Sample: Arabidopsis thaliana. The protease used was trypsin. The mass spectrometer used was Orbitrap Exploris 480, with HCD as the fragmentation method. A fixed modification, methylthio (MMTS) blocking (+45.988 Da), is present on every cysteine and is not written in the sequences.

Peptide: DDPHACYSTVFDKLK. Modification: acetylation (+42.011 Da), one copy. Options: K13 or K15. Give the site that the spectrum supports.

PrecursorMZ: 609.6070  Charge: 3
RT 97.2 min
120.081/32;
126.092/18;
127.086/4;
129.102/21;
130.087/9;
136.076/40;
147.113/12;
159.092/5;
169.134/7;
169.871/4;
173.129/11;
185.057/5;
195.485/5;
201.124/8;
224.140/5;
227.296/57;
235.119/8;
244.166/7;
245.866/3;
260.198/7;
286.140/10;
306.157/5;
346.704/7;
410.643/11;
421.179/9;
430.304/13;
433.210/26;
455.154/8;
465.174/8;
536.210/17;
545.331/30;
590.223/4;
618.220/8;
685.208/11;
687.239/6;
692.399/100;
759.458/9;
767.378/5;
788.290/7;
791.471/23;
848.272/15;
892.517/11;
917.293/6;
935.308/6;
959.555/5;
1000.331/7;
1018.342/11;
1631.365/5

The location is K13: DDPHACYSTVFDK[Acetyl]LK. Supporting ion data: y1 at 147.113 and y2 at 260.198. Fit: K13, not K15.

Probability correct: 0.90
Marked peaks: [(692.40, "y5"), (136.08, "immonium Y"), (120.08, "immonium F"), (545.33, "y4"), (433.21, "int(FDK[Acetyl])"), (791.47, "y6"), (129.10, "y1-H2O"), (126.09, "immonium K(ac)-NH3"), (536.21, "b5"), (848.27, "b7"), (430.30, "y3"), (147.11, "y1"), (892.52, "y7"), (1018.34, "b9-H2O"), (173.13, "int(TV-CO)"), (685.21, "b6"), (286.14, "int(DK[Acetyl])"), (130.09, "y1-NH3"), (235.12, "int(PH)"), (455.15, "int(PHAC)"), (465.17, "b4"), (618.22, "int(PHACY)"), (201.12, "int(TV)"), (346.70, "y5++"), (260.20, "y2"), (935.31, "b8"), (917.29, "b8-H2O"), (306.16, "int(PHA)")]